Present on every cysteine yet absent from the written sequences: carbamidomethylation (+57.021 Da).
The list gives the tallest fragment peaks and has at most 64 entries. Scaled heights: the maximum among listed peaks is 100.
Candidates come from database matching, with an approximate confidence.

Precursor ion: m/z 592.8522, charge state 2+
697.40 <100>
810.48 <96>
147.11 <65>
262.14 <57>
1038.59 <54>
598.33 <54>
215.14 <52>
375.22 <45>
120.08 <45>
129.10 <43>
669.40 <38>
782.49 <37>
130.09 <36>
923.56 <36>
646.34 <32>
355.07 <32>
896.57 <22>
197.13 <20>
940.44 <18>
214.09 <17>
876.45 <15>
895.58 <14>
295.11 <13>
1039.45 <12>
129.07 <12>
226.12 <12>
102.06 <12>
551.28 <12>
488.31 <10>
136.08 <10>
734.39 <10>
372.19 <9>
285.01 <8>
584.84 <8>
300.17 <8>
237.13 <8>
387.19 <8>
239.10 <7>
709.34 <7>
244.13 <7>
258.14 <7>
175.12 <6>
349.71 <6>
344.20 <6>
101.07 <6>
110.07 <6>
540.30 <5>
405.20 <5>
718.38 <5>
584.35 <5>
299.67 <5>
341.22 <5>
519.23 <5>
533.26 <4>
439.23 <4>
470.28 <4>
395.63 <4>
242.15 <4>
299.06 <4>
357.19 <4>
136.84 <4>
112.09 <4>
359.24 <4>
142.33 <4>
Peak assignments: b6 697.40, b7 810.48, y1 147.11, y2 262.14, b9 1038.59, b5 598.33, y3 375.22, y1-H2O 129.10, a6 669.40, a7 782.49, y1-NH3 130.09, b8 923.56, imm. E 102.06, y4 488.31, y2-H2O 244.13, y6-NH3^2 349.71, imm. Q 101.07, precursor-NH3^2 584.35, b5^2 299.67, int. LQV 341.22, b4 470.28, int. LQ 242.15, b3 357.19, imm. R-NH3 112.09
Assignment: RAELQVILDK 99%
Mods: none | Theoretical neutral mass: 1183.6925 Da | Precursor mass error: -2.2 ppm | Share of listed intensity explained: 60% | Backbone bonds with an ion: 7 of 9 | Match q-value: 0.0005 | Neutral mass: 1183.690 Da | Residues the ladder does not order: R1-E3

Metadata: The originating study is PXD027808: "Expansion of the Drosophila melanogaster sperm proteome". organism=Drosophila melanogaster. The digest was prepared with trypsin. The instrument used was Q Exactive.